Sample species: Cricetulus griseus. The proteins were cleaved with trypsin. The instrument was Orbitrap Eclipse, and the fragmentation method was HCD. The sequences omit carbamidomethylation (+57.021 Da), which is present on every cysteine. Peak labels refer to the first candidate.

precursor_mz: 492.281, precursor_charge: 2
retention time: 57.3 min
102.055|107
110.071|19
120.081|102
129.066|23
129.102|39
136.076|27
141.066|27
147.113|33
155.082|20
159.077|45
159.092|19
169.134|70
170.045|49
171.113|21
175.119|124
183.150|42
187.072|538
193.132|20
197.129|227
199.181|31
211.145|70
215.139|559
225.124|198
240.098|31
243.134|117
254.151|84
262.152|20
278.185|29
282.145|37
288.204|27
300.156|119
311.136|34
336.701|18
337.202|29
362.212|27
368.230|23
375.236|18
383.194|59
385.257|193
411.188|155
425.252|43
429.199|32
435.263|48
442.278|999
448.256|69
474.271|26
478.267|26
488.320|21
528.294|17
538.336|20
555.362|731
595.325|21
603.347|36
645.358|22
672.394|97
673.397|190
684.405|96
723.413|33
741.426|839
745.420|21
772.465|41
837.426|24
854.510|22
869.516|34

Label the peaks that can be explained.
175.119 y1 +R; 288.204 y2 +L; 385.257 y3 +P; 442.278 y4 +G; 555.362 y5 +L; 278.185 y5²⁺; 684.405 y6 +E; 741.426 y7 +G; 854.510 y8 +L; 243.134 b2 +EL; 300.156 b3 +G; 429.199 b4 +E; 368.230 y3-NH3; 425.252 y4-NH3; 538.336 y5-NH3; 723.413 y7-H2O; 362.212 y7-H2O²⁺; 225.124 b2-H2O; 282.145 b3-H2O; 411.188 b4-H2O; 102.055 a1; 215.139 a2; 155.082 internal GP; 159.077 internal GE-CO; 171.113 internal LG; 183.150 internal PL-CO; 187.072 internal GE; 211.145 internal PL

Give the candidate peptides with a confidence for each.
{"ELGELGPLR": "99%"}

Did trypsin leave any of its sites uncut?
No missed cleavages.

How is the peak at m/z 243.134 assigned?
The peak at m/z 243.134 belongs to b2, i.e. the first 2 residues (EL), charge 1+.

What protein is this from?
Nuclear mitotic apparatus protein 1 (I79_017912, G3I3A8), residues 1298 to 1306 (not unique: other genes encoding it, 4).